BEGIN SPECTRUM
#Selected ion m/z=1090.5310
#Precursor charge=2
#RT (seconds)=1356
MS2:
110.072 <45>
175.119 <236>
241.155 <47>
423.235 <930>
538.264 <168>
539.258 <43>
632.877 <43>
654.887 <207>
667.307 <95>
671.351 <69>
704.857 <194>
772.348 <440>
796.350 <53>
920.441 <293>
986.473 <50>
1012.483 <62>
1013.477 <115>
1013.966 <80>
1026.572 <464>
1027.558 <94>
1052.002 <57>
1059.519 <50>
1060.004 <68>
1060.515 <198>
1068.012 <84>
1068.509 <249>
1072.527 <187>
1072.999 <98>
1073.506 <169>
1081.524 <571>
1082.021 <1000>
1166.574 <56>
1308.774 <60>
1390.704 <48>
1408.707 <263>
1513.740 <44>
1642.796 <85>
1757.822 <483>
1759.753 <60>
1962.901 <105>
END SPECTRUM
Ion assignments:
1082.02,parent-NH3^2+
423.24,y3
1081.52,parent-H2O^2+
1757.82,b15
772.35,b7
920.44,y15^2+
1408.71,y11
175.12,y1
704.86,y11^2+
538.26,y4
1013.48,y17^2+
667.31,y5
1642.80,b14
1166.57,y9
796.35,y6
1390.70,y11-H2O
1513.74,b13
Likeliest peptide: [+26.0157]-KGESQTDIEITREEDFTR - 0.85
Mods: an acetaldehyde adduct on the N-terminus
Mass error: +3.7 ppm
Matched intensity: 66%
Bonds covered: 9 of 17
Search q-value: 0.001

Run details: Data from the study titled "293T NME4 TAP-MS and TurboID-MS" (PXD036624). Species: Homo sapiens. Recorded for this sample: strain: HEK293T; material: cells; treatment: bait: NME4. Protein cleavage by trypsin. The measurements used Q Exactive HF as the mass spectrometer and HCD for fragmentation.